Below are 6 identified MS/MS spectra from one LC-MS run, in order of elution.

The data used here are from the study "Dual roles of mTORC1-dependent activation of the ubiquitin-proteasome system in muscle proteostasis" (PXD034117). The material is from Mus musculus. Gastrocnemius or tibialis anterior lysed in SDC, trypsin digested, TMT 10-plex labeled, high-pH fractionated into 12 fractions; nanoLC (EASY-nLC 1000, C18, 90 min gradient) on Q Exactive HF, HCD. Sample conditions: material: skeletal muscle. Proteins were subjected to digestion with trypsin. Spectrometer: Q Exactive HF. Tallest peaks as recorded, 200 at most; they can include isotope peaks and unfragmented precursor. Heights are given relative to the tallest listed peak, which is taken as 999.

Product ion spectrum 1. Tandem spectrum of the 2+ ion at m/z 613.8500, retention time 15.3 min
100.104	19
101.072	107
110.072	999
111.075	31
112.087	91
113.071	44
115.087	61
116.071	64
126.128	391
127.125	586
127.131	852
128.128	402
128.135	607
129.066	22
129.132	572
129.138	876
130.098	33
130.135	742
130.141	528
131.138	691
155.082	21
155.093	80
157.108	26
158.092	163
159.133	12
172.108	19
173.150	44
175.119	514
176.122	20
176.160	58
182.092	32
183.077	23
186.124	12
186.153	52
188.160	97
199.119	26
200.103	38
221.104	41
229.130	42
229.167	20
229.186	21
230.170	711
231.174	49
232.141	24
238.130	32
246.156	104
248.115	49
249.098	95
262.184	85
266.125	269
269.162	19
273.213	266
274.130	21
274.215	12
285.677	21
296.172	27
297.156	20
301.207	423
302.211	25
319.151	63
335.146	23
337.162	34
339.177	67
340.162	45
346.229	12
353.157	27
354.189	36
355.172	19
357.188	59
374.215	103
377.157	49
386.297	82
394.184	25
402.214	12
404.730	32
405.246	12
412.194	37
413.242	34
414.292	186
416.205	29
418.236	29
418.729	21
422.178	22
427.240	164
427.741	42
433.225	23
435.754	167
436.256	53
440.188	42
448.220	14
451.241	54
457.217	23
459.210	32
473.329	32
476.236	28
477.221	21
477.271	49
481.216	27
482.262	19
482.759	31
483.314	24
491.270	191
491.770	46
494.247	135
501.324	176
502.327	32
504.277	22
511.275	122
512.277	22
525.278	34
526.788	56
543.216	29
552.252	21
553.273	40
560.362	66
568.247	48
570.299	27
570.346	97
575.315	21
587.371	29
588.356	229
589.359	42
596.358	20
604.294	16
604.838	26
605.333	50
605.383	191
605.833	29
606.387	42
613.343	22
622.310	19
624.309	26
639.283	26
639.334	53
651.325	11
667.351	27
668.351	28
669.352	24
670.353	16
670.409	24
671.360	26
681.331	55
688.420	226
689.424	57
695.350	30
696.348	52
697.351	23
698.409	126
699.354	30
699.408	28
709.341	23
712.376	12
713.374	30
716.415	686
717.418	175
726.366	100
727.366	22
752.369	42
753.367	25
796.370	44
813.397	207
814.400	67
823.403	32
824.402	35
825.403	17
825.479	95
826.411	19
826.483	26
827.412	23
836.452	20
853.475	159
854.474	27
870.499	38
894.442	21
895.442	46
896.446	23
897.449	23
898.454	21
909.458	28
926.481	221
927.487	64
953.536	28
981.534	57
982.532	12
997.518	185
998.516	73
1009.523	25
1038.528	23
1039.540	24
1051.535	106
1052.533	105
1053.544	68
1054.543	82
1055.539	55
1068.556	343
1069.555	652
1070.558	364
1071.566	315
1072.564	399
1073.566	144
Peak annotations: y1+ at 175.12; y2+ at 246.16; y3+ at 374.22; y4+ at 511.28; y5+ at 639.33; y6+ at 726.37; y7+ at 813.40; y8+ at 926.48; b1+ at 301.21; b2+ at 414.29; b3+ at 501.32; b4+ at 588.36; b5+ at 716.42; b6+ at 853.48; b6++ at 427.24; b7+ at 981.53; b7++ at 491.27; b8++ at 526.79; y1-H2O+ at 157.11; y1-NH3+ at 158.09; y2-NH3+ at 229.13; y3-NH3+ at 357.19; y4-NH3+ at 494.25; y5-NH3+ at 622.31; y6-NH3+ at 709.34; y6-NH3++ at 355.17; y7-NH3+ at 796.37; y8-NH3+ at 909.46; b3-H2O+ at 483.31; b4-H2O+ at 570.35; b5-H2O+ at 698.41; b6-NH3+ at 836.45; b6-H2O++ at 418.24; b6-NH3++ at 418.73; b7-H2O++ at 482.26; b7-NH3++ at 482.76; a1+ at 273.21; a2+ at 386.30; a3+ at 473.33; a4+ at 560.36; a5+ at 688.42; a6+ at 825.48; a7+ at 953.54; prec-H2O++ at 604.84; prec-NH3++ at 605.33; int(QA-CO) at 172.11; int(QA) at 200.10; int(QH-CO) at 238.13; int(QH) at 266.13; int(SQH-H2O) at 335.15; int(HQA) at 337.16; int(SQH) at 353.16; int(QHQ) at 394.18; int(SSQH) at 440.19; int(SQHQ) at 481.22; Q immonium at 101.07; H immonium at 110.07; R-NH3 immonium at 112.09; intact tag at 230.17; reporter at 126.13; reporter at 127.13; reporter at 127.13; reporter at 128.13; reporter at 128.14; reporter at 129.13; reporter at 129.14; reporter at 130.14; reporter at 130.14; reporter at 131.14; H immonium isotope at 111.08; y1+ isotope at 176.12; intact tag isotope at 231.17; a1+ isotope at 274.22; b1+ isotope at 302.21; b6++ isotope at 427.74; b7++ isotope at 491.77; b3+ isotope at 502.33; y4+ isotope at 512.28; b4+ isotope at 589.36; prec-NH3++ isotope at 605.83; a5+ isotope at 689.42; b5-H2O+ isotope at 699.41; b5+ isotope at 717.42; y6+ isotope at 727.37; y7+ isotope at 814.40; a6+ isotope at 826.48; b6+ isotope at 854.47; y8+ isotope at 927.49; b7+ isotope at 982.53
Possible sequences:
- [TMT6plex]-ALSSQHQAR (90%)
Bonds covered: 8 of 8

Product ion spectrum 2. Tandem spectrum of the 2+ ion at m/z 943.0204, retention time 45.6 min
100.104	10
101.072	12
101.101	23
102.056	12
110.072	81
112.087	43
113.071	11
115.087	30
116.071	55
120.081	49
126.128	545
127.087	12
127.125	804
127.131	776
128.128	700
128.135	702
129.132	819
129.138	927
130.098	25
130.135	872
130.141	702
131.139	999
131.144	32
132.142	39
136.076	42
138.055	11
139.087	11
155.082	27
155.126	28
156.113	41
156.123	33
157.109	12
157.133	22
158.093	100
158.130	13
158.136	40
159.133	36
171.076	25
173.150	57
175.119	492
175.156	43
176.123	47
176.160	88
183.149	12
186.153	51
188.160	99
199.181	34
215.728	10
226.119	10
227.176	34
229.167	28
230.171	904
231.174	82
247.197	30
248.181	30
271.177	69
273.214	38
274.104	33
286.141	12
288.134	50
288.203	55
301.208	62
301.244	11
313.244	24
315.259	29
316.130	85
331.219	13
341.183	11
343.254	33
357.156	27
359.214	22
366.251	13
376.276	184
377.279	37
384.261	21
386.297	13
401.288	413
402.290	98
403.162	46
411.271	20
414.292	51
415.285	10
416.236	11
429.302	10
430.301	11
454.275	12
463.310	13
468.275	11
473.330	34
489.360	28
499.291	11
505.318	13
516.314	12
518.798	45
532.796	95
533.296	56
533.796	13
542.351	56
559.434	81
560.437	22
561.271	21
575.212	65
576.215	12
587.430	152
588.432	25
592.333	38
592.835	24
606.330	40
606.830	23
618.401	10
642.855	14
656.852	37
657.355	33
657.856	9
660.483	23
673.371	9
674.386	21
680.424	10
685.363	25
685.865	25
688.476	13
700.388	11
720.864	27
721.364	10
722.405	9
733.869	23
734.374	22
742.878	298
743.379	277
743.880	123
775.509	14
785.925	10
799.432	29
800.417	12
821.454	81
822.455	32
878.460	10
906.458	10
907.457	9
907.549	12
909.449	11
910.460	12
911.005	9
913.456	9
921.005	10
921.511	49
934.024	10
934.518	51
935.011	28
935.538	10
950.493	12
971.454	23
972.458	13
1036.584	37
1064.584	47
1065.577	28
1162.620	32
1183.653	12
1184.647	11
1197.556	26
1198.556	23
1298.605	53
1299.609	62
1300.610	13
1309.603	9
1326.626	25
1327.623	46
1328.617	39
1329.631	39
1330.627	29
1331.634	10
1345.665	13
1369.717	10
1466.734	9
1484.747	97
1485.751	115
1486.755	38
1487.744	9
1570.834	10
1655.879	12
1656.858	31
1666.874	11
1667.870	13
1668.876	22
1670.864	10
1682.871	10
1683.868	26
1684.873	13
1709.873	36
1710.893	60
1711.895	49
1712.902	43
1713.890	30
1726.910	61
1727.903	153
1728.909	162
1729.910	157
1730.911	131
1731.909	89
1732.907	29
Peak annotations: y1+ at 175.12; y2+ at 288.20; y3+ at 401.29; y4+ at 516.31; y6+ at 674.39; y7+ at 821.45; y8+ at 950.49; y10+ at 1197.56; y11+ at 1298.61; b1+ at 587.43; b2+ at 688.48; b3+ at 775.51; b4+ at 935.54; b5+ at 1064.58; b6++ at 606.33; b7++ at 656.85; b8+ at 1369.72; b8++ at 685.36; b9+ at 1484.75; b9++ at 742.88; y1-H2O+ at 157.11; y1-NH3+ at 158.09; y2-NH3+ at 271.18; y3-NH3+ at 384.26; y4-NH3+ at 499.29; b9-H2O+ at 1466.73; b9-H2O++ at 733.87; a1+ at 559.43; a2+ at 660.48; a4+ at 907.55; a5+ at 1036.58; int(TGD) at 274.10; int(GDI) at 286.14; E immonium at 102.06; R-NH3 immonium at 112.09; F immonium at 120.08; intact tag at 230.17; reporter at 126.13; reporter at 127.13; reporter at 127.13; reporter at 128.13; reporter at 128.14; reporter at 129.13; reporter at 129.14; reporter at 130.14; reporter at 130.14; reporter at 131.14; reporter at 131.14; reporter isotope at 132.14; y1+ isotope at 176.12; intact tag isotope at 231.17; y3+ isotope at 402.29; a1+ isotope at 560.44; b1+ isotope at 588.43; b6++ isotope at 606.83; b7++ isotope at 657.36; b7++ 2nd isotope at 657.86; b8++ isotope at 685.87; b9-H2O++ isotope at 734.37; b9++ isotope at 743.38; b9++ 2nd isotope at 743.88; y7+ isotope at 822.46; y10+ isotope at 1198.56; y11+ isotope at 1299.61; y11+ 2nd isotope at 1300.61; b9+ isotope at 1485.75; b9+ 2nd isotope at 1486.76
Possible sequences:
- [TMT6plex]-K[TMT6plex]TSC[Carbamidomethyl]EFTGDILR (99%)
Bonds covered: 11 of 11

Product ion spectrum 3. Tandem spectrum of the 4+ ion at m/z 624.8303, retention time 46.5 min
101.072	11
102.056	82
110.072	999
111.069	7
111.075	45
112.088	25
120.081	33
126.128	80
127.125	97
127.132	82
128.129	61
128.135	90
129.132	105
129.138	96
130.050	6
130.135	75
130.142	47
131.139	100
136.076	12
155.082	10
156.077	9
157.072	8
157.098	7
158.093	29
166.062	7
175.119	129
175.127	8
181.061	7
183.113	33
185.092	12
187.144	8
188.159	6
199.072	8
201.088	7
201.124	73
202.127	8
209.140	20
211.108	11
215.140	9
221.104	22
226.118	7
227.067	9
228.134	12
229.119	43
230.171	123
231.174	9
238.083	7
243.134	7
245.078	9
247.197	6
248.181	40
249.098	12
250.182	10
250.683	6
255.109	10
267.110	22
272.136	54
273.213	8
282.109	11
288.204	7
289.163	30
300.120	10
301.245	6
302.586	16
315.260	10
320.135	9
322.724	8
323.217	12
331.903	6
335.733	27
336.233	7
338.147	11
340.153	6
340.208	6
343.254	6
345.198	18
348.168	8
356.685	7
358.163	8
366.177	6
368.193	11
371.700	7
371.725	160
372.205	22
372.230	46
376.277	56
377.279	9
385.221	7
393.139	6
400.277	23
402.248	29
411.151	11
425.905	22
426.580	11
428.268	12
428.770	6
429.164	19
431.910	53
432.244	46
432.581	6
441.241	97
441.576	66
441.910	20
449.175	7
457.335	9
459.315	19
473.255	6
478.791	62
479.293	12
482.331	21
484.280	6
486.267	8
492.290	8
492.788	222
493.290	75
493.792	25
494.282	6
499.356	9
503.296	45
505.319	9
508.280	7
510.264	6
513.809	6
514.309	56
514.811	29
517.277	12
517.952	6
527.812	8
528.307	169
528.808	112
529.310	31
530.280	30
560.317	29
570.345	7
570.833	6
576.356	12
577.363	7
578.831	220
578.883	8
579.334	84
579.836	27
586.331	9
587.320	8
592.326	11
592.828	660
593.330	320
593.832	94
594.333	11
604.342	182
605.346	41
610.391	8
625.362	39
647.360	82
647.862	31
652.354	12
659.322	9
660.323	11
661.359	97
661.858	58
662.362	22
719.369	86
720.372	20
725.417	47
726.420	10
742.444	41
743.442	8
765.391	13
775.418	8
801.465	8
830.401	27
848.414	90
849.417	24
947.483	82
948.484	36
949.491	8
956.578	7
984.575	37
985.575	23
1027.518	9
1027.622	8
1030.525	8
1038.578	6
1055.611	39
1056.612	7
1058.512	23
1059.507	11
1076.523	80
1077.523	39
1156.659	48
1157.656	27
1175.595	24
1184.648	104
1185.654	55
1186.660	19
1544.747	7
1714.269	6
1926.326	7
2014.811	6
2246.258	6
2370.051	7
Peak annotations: y1+ at 175.12; y2+ at 289.16; y3+ at 402.25; y4+ at 503.30; y5+ at 604.34; y6+ at 719.37; y7+ at 848.41; y8+ at 947.48; y9+ at 1076.52; y10+ at 1175.60; b1+ at 343.25; b2+ at 499.36; b2++ at 250.18; b4+ at 742.44; b4++ at 371.73; b5++ at 428.27; b6+ at 984.58; b6++ at 492.79; b7+ at 1055.61; b7++ at 528.31; b8+ at 1184.65; b8++ at 592.83; b9++ at 661.36; b9+++ at 441.24; b11++ at 775.42; b11+++ at 517.28; y1-NH3+ at 158.09; y2-NH3+ at 272.14; y3-NH3+ at 385.22; y4-NH3+ at 486.27; y5-H2O+ at 586.33; y5-NH3+ at 587.32; y7-H2O+ at 830.40; y9-H2O+ at 1058.51; b2-NH3+ at 482.33; b3-NH3+ at 610.39; b4-NH3+ at 725.42; b6-NH3++ at 484.28; b7-NH3+ at 1038.58; b9-H2O++ at 652.35; a1+ at 315.26; a6+ at 956.58; a8+ at 1156.66; int(TL-CO) at 187.14; int(EA) at 201.09; int(DL-CO) at 201.12; int(TL) at 215.14; int(ED-H2O) at 227.07; int(LN) at 228.13; int(DL) at 229.12; int(LE) at 243.13; int(ED) at 245.08; int(EH-H2O) at 249.10; int(EH) at 267.11; int(AEH-H2O) at 320.14; int(AEH) at 338.15; int(DLE-H2O) at 340.15; int(EHV-H2O) at 348.17; int(DLE) at 358.16; int(EHV) at 366.18; Q immonium at 101.07; E immonium at 102.06; H immonium at 110.07; R-NH3 immonium at 112.09; intact tag at 230.17; reporter at 126.13; reporter at 127.13; reporter at 127.13; reporter at 128.13; reporter at 128.14; reporter at 129.13; reporter at 129.14; reporter at 130.14; reporter at 130.14; reporter at 131.14; H immonium isotope at 111.08; int(DL-CO) isotope at 202.13; intact tag isotope at 231.17; b2++ isotope at 250.68; b4++ isotope at 372.23; b5++ isotope at 428.77; b9+++ isotope at 441.58; b9+++ 2nd isotope at 441.91; b6++ isotope at 493.29; b6++ 2nd isotope at 493.79; b7++ isotope at 528.81; b7++ 2nd isotope at 529.31; b8++ isotope at 593.33; b8++ 2nd isotope at 593.83; b8++ 3rd isotope at 594.33; y5+ isotope at 605.35; b9++ isotope at 661.86; b9++ 2nd isotope at 662.36; y6+ isotope at 720.37; b4-NH3+ isotope at 726.42; b4+ isotope at 743.44; y7+ isotope at 849.42; y8+ isotope at 948.48; y8+ 2nd isotope at 949.49; b6+ isotope at 985.58; b7+ isotope at 1056.61; y9-H2O+ isotope at 1059.51; y9+ isotope at 1077.52; a8+ isotope at 1157.66; b8+ isotope at 1185.65; b8+ 2nd isotope at 1186.66
Possible sequences:
- [TMT6plex]-LRQDLEAEHVEVEDTTLNR (99%)
Bonds covered: 17 of 18

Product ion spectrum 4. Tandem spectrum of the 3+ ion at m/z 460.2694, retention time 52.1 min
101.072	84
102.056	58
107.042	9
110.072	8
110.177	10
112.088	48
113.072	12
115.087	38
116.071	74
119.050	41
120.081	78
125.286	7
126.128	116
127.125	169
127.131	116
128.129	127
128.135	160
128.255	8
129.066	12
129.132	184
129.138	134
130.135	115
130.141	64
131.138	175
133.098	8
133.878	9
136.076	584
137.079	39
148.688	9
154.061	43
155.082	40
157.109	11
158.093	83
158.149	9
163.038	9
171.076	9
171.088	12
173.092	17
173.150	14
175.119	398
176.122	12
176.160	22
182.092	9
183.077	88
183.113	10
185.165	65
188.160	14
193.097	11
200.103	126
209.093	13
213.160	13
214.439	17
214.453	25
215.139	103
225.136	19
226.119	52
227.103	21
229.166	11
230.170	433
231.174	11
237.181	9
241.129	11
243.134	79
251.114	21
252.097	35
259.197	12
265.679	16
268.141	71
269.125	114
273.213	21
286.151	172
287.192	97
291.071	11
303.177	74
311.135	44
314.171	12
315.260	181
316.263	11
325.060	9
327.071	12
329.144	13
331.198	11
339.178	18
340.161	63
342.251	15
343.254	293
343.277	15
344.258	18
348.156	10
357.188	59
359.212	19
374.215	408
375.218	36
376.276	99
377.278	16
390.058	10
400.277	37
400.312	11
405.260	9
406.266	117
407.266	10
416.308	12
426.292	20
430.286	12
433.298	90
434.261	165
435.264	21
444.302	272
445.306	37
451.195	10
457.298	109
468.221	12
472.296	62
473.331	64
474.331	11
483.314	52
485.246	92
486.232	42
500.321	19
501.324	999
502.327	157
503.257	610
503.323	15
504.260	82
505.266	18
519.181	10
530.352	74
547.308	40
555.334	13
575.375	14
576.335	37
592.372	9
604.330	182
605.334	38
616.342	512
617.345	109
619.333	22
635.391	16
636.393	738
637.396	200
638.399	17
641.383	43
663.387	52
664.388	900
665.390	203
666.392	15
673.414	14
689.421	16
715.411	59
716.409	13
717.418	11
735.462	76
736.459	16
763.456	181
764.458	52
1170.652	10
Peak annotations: y1+ at 175.12; y2+ at 303.18; y3+ at 374.22; y4+ at 503.26; y5+ at 616.34; y6+ at 715.41; b1+ at 343.25; b2+ at 444.30; b3+ at 501.32; b4+ at 664.39; b5+ at 763.46; y1-H2O+ at 157.11; y1-NH3+ at 158.09; y2-NH3+ at 286.15; y3-NH3+ at 357.19; y4-H2O+ at 485.25; y4-NH3+ at 486.23; b2-H2O+ at 426.29; b3-H2O+ at 483.31; a1+ at 315.26; a2+ at 416.31; a3+ at 473.33; a4+ at 636.39; a5+ at 735.46; int(VI-CO) at 185.17; int(AQ) at 200.10; int(VI) at 213.16; int(IE-CO) at 215.14; int(IE) at 243.13; int(EAQ-H2O) at 311.14; int(IEA) at 314.17; int(EAQ) at 329.14; int(YVIE) at 505.27; Q immonium at 101.07; E immonium at 102.06; R-NH3 immonium at 112.09; Y immonium at 136.08; intact tag at 230.17; reporter at 126.13; reporter at 127.13; reporter at 127.13; reporter at 128.13; reporter at 128.14; reporter at 129.13; reporter at 129.14; reporter at 130.14; reporter at 130.14; reporter at 131.14; Y immonium isotope at 137.08; y1+ isotope at 176.12; intact tag isotope at 231.17; a1+ isotope at 316.26; b1+ isotope at 344.26; y3+ isotope at 375.22; b2+ isotope at 445.31; a3+ isotope at 474.33; b3+ isotope at 502.33; y4+ isotope at 504.26; y5+ isotope at 617.35; a4+ isotope at 637.40; a4+ 2nd isotope at 638.40; b4+ isotope at 665.39; b4+ 2nd isotope at 666.39; y6+ isotope at 716.41; y6+ 2nd isotope at 717.42; a5+ isotope at 736.46; b5+ isotope at 764.46
Possible sequences:
- [TMT6plex]-ITGYVIEAQR (99%)
Bonds covered: 9 of 9

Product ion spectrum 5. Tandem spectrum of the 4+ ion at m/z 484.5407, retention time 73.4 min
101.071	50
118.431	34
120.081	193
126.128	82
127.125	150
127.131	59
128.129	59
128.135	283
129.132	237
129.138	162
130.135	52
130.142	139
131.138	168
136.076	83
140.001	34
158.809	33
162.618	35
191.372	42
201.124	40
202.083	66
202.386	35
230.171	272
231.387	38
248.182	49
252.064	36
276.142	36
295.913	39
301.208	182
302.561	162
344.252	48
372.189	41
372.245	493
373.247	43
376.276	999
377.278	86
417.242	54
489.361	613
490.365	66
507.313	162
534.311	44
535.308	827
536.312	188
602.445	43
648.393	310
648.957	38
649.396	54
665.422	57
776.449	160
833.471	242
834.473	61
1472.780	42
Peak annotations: y1+ at 376.28; y2+ at 489.36; y3+ at 602.45; b1+ at 301.21; b2+ at 372.25; b3+ at 535.31; b4+ at 648.39; b5+ at 776.45; b6+ at 833.47; a2+ at 344.25; a3+ at 507.31; int(NS) at 202.08; int(GLNS) at 372.19; Q immonium at 101.07; Y immonium at 136.08; intact tag at 230.17; reporter at 126.13; reporter at 127.13; reporter at 127.13; reporter at 128.13; reporter at 128.14; reporter at 129.13; reporter at 129.14; reporter at 130.14; reporter at 130.14; reporter at 131.14; b2+ isotope at 373.25; y1+ isotope at 377.28; y2+ isotope at 490.37; b3+ isotope at 536.31; b4+ isotope at 649.40; b6+ isotope at 834.47
Possible sequences:
- [TMT6plex]-AAYLQGLNSADLLK[TMT6plex] (99%)
Bonds covered: 9 of 13

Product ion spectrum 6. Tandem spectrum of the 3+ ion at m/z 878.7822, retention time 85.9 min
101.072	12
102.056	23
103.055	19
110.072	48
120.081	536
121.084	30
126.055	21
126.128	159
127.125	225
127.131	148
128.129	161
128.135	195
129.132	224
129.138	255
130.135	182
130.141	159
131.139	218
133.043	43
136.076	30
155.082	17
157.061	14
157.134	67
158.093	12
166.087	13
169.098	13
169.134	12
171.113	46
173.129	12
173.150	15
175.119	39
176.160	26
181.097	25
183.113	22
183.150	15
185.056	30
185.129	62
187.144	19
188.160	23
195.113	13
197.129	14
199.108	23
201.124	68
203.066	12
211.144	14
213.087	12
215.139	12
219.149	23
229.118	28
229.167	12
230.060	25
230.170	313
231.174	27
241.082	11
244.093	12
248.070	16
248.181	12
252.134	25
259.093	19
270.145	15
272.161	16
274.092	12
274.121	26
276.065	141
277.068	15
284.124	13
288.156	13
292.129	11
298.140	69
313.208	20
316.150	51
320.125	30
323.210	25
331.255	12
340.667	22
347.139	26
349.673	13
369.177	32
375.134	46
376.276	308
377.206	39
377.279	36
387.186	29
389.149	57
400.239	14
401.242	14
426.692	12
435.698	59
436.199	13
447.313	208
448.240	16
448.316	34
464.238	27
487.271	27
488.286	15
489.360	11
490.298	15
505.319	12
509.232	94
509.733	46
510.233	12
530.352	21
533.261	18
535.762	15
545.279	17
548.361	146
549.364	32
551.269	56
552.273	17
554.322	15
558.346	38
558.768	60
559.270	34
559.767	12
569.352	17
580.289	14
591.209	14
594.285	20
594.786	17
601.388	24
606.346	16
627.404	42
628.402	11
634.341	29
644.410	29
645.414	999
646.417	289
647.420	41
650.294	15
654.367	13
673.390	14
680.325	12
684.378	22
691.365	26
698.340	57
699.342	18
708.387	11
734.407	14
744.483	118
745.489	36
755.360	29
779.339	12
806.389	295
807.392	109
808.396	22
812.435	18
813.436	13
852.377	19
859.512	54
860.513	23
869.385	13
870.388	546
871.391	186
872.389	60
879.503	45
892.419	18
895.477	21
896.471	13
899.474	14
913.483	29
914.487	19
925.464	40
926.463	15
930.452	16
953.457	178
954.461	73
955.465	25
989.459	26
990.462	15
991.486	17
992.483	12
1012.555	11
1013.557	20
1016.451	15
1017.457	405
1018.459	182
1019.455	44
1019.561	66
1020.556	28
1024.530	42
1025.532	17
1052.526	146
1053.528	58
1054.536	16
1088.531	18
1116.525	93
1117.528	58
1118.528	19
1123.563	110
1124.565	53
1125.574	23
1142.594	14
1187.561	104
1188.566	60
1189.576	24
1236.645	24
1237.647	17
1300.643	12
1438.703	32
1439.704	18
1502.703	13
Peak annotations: y1+ at 376.28; y2+ at 447.31; y3+ at 548.36; y4+ at 645.41; y4++ at 323.21; y5+ at 744.48; y6+ at 859.51; b1+ at 377.21; b2+ at 464.24; b3+ at 551.27; b4+ at 698.34; b5+ at 755.36; b6+ at 870.39; b7+ at 1017.46; b8+ at 1116.53; b9+ at 1187.56; b10+ at 1300.64; b12+ at 1502.70; y3-H2O+ at 530.35; y4-H2O+ at 627.40; b2-CH4SO+ at 400.24; b3-CH4SO+ at 487.27; b3-H2O+ at 533.26; b4-CH4SO+ at 634.34; b4-H2O+ at 680.33; b5-CH4SO+ at 691.37; b6-CH4SO+ at 806.39; b6-H2O+ at 852.38; b7-CH4SO+ at 953.46; b8-CH4SO+ at 1052.53; b9-CH4SO+ at 1123.56; b10-CH4SO+ at 1236.65; b12-CH4SO+ at 1438.70; a7+ at 989.46; a8+ at 1088.53; int(AL-CO) at 157.13; int(VP-CO) at 169.13; int(VA) at 171.11; int(LS-CO) at 173.13; int(PT-H2O) at 181.10; int(LS-H2O) at 183.11; int(SD-H2O) at 185.06; int(AL) at 185.13; int(VP) at 197.13; int(PT) at 199.11; int(LS) at 201.12; int(SD) at 203.07; int(DI) at 229.12; int(C[Carbamidomethyl]D-CO) at 248.07; int(PTA-H2O) at 252.13; int(PTA) at 270.15; int(ALS) at 272.16; int(IC[Carbamidomethyl]) at 274.12; int(C[Carbamidomethyl]D) at 276.07; int(SFG) at 292.13; int(LSD-H2O) at 298.14; int(LSD) at 316.15; int(FGD) at 320.13; int(C[Carbamidomethyl]DV) at 375.13; int(ALSD) at 387.19; int(DIC[Carbamidomethyl]) at 389.15; F immonium at 120.08; C(cam) immonium at 133.04; intact tag at 230.17; reporter at 126.13; reporter at 127.13; reporter at 127.13; reporter at 128.13; reporter at 128.14; reporter at 129.13; reporter at 129.14; reporter at 130.14; reporter at 130.14; reporter at 131.14; F immonium isotope at 121.08; intact tag isotope at 231.17; int(C[Carbamidomethyl]D) isotope at 277.07; y1+ isotope at 377.28; y2+ isotope at 448.32; y3+ isotope at 549.36; b3+ isotope at 552.27; y4-H2O+ isotope at 628.40; y4+ isotope at 646.42; y4+ 2nd isotope at 647.42; b4+ isotope at 699.34; y5+ isotope at 745.49; b6-CH4SO+ isotope at 807.39; b6-CH4SO+ 2nd isotope at 808.40; y6+ isotope at 860.51; b6+ isotope at 871.39; b6+ 2nd isotope at 872.39; b7-CH4SO+ isotope at 954.46; b7-CH4SO+ 2nd isotope at 955.47; a7+ isotope at 990.46; b7+ isotope at 1018.46; b7+ 2nd isotope at 1019.46; b8-CH4SO+ isotope at 1053.53; b8-CH4SO+ 2nd isotope at 1054.54; b8+ isotope at 1117.53; b8+ 2nd isotope at 1118.53; b9-CH4SO+ isotope at 1124.57; b9-CH4SO+ 2nd isotope at 1125.57; b9+ isotope at 1188.57; b9+ 2nd isotope at 1189.58; b10-CH4SO+ isotope at 1237.65; b12-CH4SO+ isotope at 1439.70
Possible sequences:
- [TMT6plex]-M[Oxidation]SSFGDFVALSDIC[Carbamidomethyl]DVPTAK[TMT6plex] (99%)
Bonds covered: 17 of 19